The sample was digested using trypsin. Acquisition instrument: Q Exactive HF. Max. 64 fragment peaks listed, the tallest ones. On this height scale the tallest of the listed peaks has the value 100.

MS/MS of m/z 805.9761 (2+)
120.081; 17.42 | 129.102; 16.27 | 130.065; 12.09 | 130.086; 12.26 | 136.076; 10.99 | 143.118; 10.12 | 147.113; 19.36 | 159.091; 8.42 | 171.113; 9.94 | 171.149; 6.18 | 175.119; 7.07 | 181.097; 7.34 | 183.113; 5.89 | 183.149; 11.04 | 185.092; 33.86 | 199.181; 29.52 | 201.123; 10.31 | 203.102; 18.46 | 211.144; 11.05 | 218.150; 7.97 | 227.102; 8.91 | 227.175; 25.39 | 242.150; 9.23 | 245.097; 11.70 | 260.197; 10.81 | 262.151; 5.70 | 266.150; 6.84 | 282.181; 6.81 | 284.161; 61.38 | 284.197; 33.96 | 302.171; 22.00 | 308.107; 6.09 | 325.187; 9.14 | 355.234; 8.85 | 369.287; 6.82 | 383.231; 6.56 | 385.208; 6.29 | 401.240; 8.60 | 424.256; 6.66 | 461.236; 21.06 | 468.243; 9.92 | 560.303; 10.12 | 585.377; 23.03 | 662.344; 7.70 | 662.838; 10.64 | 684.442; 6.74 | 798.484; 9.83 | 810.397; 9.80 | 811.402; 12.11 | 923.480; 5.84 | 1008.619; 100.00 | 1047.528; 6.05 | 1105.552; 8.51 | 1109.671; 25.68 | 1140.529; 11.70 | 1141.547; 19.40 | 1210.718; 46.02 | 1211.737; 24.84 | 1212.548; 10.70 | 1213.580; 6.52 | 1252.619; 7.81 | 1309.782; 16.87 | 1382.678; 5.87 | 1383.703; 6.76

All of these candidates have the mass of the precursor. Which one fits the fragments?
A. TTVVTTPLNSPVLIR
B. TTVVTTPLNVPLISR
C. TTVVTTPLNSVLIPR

B (TTVVTTPLNVPLISR). Tally of matched b and y ions: 10 for A, 12 for B and 10 for C.

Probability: 99%
Interpreted peaks: 175.12 [y1] | 183.11 [internal-TV-H2O] | 183.15 [internal-PL-CO] | 185.09 [b2-H2O] | 201.12 [internal-TV] | 203.10 [b2] | 211.14 [internal-PL] | 262.15 [y2] | 284.16 [b3-H2O] | 302.17 [b3] | 325.19 [internal-PLN] | 383.23 [b4-H2O] | 401.24 [b4] | 424.26 [internal-PLNV] | 585.38 [y5] | 684.44 [y6] | 798.48 [y7] | 1008.62 [y9] | 1109.67 [y10] | 1210.72 [y11] | 1309.78 [y12]
Likely interfering peptide: LLGLAGC(cam)LSYVGGEAK/2 at m/z 804.42, with 147.11 [y1] | 218.15 [y2] | 227.18 [b2] | 284.20 [b3] | 461.24 [y5] | 560.30 [y6] | 810.40 [y8] | 923.48 [y9] | 1140.53 [y11]